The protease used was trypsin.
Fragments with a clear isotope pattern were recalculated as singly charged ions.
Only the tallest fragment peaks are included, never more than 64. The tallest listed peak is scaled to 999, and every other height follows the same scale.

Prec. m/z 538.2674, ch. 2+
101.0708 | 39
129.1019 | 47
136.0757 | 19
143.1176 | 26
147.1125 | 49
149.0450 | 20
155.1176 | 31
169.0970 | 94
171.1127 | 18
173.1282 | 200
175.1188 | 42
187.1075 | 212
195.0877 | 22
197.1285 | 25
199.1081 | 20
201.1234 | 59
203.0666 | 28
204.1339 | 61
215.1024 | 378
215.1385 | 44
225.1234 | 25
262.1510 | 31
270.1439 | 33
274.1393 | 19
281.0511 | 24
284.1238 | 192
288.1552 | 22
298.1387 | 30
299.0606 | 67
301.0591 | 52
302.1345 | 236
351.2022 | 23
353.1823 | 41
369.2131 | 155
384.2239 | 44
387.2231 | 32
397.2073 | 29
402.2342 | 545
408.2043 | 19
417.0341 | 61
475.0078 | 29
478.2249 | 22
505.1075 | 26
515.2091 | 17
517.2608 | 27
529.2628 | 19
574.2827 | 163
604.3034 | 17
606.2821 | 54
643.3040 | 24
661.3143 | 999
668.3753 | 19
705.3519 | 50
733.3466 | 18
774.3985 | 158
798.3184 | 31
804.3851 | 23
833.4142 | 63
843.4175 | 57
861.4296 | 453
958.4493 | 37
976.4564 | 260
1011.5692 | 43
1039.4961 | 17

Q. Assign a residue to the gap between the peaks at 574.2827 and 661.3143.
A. They sit 87.0316 apart, and that matches serine (S) (residue mass 87.0320).

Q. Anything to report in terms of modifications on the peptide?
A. No.

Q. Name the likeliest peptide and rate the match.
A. VDSISGDPTGK (99%)

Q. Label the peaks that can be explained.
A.
y1 +K	147.11
y2 +G	204.13
y4 +PT	402.23
y5 +D	517.26
y6 +G	574.28
y7 +S	661.31
y8 +I	774.40
y9 +S	861.43
y10 +D	976.46
b2 +VD	215.10
b3 +S	302.13
y1-H2O	129.10
y3-NH3	288.16
y4-H2O	384.22
y7-H2O	643.30
y9-H2O	843.42
y10-H2O	958.45
b3-H2O	284.12
b4-H2O	397.21
a2	187.11
a3	274.14
p-H2O++	529.26
internal PT-CO	171.11
internal SI-CO	173.13
internal PT	199.11
internal SI	201.12
internal DS	203.07

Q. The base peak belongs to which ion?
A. The annotation at m/z 661.3143 is y7, which stands for the last 7 residues (SGDPTGK), charge 1+.